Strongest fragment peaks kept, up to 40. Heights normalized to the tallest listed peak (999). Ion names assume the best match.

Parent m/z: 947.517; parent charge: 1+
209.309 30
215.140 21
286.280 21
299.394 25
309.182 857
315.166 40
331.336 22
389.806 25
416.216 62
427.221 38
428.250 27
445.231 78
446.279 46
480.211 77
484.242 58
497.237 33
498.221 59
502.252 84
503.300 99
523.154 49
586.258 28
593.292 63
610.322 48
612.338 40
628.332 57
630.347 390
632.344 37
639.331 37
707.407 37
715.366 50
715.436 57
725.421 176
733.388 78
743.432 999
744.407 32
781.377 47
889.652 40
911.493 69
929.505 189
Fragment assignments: 446.279 is y3 | 503.300 is y4 | 632.344 is y5 | 733.388 is y6 | 215.140 is b2 | 445.231 is b4 | 502.252 is b5 | 630.347 is b6 | 743.432 is b7 | 427.221 is b4-H2O | 484.242 is b5-H2O | 612.338 is b6-H2O | 725.421 is b7-H2O | 715.436 is a7 | 929.505 is precursor-H2O | 315.166 is int. EGK | 416.216 is int. TEGK | 428.250 is int. EGKL
Peptide call: ITTEGKLW
Match probability: 99%
Modified residues: none
Formula: C44H70N10O13
Share of listed intensity explained: 60%
Bonds covered: 6 of 7
Protein: Protein RCC2 (RCC2, Q9P258)
Position in protein: 165-172
Neutral mass: 946.510 Da

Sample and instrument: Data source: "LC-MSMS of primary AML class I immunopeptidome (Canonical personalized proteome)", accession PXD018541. The sample comes from Homo sapiens. Recorded for this sample: material: leukemic blasts; clinical group: acute myeloid leukemia; extract: MHC class I peptides. The experiment did not involve protease digestion of the sample. Instrument = Q Exactive HF.